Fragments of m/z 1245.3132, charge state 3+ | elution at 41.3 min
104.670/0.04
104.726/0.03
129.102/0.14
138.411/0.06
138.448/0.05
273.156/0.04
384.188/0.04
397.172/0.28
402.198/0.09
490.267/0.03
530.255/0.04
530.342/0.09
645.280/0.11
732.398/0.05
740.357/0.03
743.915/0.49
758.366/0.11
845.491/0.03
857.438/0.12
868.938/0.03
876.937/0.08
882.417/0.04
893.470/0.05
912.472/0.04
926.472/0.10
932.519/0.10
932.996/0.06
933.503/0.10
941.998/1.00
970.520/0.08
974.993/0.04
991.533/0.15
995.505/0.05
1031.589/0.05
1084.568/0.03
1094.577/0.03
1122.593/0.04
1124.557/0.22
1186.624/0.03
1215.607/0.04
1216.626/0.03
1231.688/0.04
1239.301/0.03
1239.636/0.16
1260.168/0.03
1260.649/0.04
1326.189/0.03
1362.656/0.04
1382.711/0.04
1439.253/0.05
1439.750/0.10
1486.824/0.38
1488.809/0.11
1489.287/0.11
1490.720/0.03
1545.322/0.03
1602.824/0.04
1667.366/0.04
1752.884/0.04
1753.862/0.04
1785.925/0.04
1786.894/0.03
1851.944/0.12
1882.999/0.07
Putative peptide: SGKEQDIVLNMFKFDVPPSDPGTSLVSLSDRNLK
Confidence in the match: confident, 99%
Theoretical neutral mass: 3732.9033 Da
Bond coverage: 21 of 33
Protein match: Hyalurononglucosaminidase (Amuc_0052, B2ULA9)
Position in protein: 831-864
Neutral mass: 3732.918 Da
Order not shown by the fragments: S1-K3, F14-D15, P18-D20, P21-T23, S24-L25, S29-D30, R31-K34
Fragment assignments: y1-H2O+ = 129.10 | b3+ = 273.16 | b4-H2O+ = 384.19 | internal PPSD = 397.17 | b4+ = 402.20 | internal KFDV = 490.27 | b5+ = 530.26 | y4+ = 530.34 | b6+ = 645.28 | y6+ = 732.40 | b7-H2O+ = 740.36 | y14++ = 743.92 | b7+ = 758.37 | y7+ = 845.49 | b8+ = 857.44 | b15++ = 876.94 | y17++ = 893.47 | b16++ = 926.47 | y8+ = 932.52 | y18-H2O++ = 933.00 | y18-H2O++ 13C = 933.50 | y18++ = 942.00 | b9+ = 970.52 | b17++ = 974.99 | y19++ = 991.53 | y9+ = 1031.59 | b10+ = 1084.57 | y21++ = 1122.59 | b20++ = 1124.56 | y22++ = 1186.62 | b11+ = 1215.61 | y11+ = 1231.69 | p-H2O+++ = 1239.30 | p-NH3+++ = 1239.64 | y23++ = 1260.17 | b12+ = 1362.66 | y25++ = 1382.71 | y26++ = 1439.25 | y26++ 13C = 1439.75 | y14+ = 1486.82 | y28++ = 1545.32 | b30++ = 1602.82 | b15+ = 1752.88 | y17+ = 1785.93 | y32-NH3++ = 1786.89 | b16+ = 1851.94 | y18+ = 1883.00

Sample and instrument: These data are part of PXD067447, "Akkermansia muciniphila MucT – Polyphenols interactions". This sample is of Akkermansia muciniphila ATCC BAA-835 origin. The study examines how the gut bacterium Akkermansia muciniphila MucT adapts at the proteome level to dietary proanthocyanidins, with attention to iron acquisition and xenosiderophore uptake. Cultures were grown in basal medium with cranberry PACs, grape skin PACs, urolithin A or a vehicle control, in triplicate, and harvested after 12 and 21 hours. Sample conditions: strain: MucT (ATCC BAA-835); material: cells; medium: basal medium; treatment: vehicle control; time: 21 h. Digested with trypsin. These are HCD spectra acquired on Orbitrap Exploris 480.